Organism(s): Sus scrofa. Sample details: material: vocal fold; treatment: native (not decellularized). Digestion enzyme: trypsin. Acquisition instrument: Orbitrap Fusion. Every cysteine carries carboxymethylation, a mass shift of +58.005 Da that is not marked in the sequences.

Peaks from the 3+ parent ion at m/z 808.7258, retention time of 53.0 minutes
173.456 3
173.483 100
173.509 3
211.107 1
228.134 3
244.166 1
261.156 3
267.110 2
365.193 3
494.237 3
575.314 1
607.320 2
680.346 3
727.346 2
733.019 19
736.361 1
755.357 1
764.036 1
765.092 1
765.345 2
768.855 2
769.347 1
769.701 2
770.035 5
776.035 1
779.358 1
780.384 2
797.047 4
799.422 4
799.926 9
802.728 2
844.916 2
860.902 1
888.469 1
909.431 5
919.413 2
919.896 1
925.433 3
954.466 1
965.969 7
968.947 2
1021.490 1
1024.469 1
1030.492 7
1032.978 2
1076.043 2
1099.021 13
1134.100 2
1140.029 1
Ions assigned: 261.156 = y2 +NK; 575.314 = y5 +SQV; 680.346 = y12++; 780.384 = y14++ +AE; 844.916 = y15++ +E; 909.431 = y16++ +E; 965.969 = y17++ +L; 1030.492 = y18++ +E; 1099.021 = y19++ +H; 733.019 = y19+++; 228.134 = b2 +VQ; 365.193 = b3 +H; 494.237 = b4 +E; 607.320 = b5 +L; 736.361 = b6 +E; 768.855 = b13++; 860.902 = b15++ +IA; 925.433 = b16++ +E; 968.947 = b17++ +S; 1032.978 = b18++ +Q; 1021.490 = y18-H2O++; 211.107 = b2-NH3; 919.413 = b8-NH3; 1024.469 = b18-NH3++; 802.728 = precursor-H2O+++
Match: VQHELEEAEERADIAESQVNK
Chance of being right: 99%
Not ruled out: none
PTMs: none; Molecular formula: C100H162N30O40; Theoretical neutral mass: 2423.1565 Da; Explained intensity: 37%; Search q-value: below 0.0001; Neutral mass: 2423.156 Da